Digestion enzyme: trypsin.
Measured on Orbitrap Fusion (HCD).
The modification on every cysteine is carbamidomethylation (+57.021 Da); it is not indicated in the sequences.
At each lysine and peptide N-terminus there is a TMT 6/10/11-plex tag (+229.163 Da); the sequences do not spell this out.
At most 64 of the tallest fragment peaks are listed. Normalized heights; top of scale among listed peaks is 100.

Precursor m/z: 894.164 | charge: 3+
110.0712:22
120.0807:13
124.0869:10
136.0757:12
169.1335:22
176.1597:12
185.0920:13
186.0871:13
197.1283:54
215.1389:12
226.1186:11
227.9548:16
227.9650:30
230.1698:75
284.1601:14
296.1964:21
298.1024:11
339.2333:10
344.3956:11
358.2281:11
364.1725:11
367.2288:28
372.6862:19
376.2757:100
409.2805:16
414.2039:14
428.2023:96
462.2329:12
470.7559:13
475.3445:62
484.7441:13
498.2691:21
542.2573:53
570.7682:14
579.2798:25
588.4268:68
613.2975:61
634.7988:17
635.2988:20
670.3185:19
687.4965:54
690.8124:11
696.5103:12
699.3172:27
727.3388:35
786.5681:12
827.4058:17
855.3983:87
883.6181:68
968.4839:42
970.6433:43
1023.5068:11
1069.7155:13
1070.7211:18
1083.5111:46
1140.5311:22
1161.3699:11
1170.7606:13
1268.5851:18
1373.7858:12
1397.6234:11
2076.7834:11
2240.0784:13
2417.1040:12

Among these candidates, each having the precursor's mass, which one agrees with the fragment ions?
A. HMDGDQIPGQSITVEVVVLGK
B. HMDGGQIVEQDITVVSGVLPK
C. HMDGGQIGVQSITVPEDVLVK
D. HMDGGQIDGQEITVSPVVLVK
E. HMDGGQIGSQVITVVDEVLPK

Option: D; peptide: HMDGGQIDGQEITVSPVVLVK. b and y ions that find a matching peak: 5 for A, 12 for B, 14 for C, 27 for D and 11 for E.

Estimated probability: 99%
Assigned peaks:
m/z 110.0712: imm H
m/z 169.1335: int. PV-CO
m/z 185.0920: int. SP
m/z 186.0871: int. GQ
m/z 197.1283: int. PV
m/z 215.1389: int. IT
m/z 230.1698: cleaved tag
m/z 284.1601: int. VSP
m/z 296.1964: int. PVV
m/z 339.2333: a1
m/z 364.1725: b5++
m/z 367.2288: b1
m/z 376.2757: y1
m/z 409.2805: int. PVVL
m/z 428.2023: b6++
m/z 475.3445: y2
m/z 484.7441: b7++
m/z 498.2691: b2
m/z 542.2573: b8++
m/z 570.7682: b9++
m/z 588.4268: y3
m/z 613.2975: b3
m/z 634.7988: b10++
m/z 635.2988: b10++ isotope
m/z 670.3185: b4
m/z 687.4965: y4
m/z 690.8124: b11-NH3++
m/z 699.3172: b11++
m/z 727.3388: b5
m/z 786.5681: y5
m/z 827.4058: a6
m/z 855.3983: b6
m/z 883.6181: y6
m/z 968.4839: b7
m/z 970.6433: y7
m/z 1069.7155: y8
m/z 1083.5111: b8
m/z 1140.5311: b9
m/z 1170.7606: y9
m/z 1268.5851: b10
m/z 1397.6234: b11